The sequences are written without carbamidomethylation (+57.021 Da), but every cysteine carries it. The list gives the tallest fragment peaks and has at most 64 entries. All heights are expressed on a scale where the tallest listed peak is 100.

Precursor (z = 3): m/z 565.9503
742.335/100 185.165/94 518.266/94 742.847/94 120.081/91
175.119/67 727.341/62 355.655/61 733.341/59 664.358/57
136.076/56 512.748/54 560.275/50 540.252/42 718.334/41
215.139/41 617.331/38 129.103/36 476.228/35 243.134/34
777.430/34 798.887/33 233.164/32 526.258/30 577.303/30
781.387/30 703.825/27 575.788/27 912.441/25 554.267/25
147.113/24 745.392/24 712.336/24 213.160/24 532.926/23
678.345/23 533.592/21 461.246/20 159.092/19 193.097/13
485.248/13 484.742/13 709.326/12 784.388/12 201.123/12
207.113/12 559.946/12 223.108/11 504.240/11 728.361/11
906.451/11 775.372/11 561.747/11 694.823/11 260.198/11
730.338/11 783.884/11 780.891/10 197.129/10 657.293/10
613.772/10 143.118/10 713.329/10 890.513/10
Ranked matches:
1. VIGLSSDLQQVGGASAR with a calcium ion in place of two protons (+37.947 Da) (unlocalised) (90%)
Protein: Eukaryotic translation initiation factor 3 subunit F (EIF3F, O00303); Taxon: Homo sapiens
Annotated peaks:
m/z 175.12: y1
m/z 185.17: a2
m/z 213.16: b2
m/z 461.25: y5
m/z 518.27: y6
m/z 532.93: y16+++
m/z 559.95: precursor-H2O+++
m/z 560.28: precursor-NH3+++
m/z 561.75: y11-NH3++
m/z 613.77: y12++
m/z 617.33: y7
m/z 657.29: y13++
m/z 728.36: y8-NH3
m/z 733.34: y15-H2O++
m/z 742.34: y15++
m/z 745.39: y8
m/z 798.89: y16++

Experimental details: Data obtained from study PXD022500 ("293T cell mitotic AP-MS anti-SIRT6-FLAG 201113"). organism=Homo sapiens. The proteins had been digested by trypsin. Fragment spectra were generated by HCD and measured on Q Exactive HF.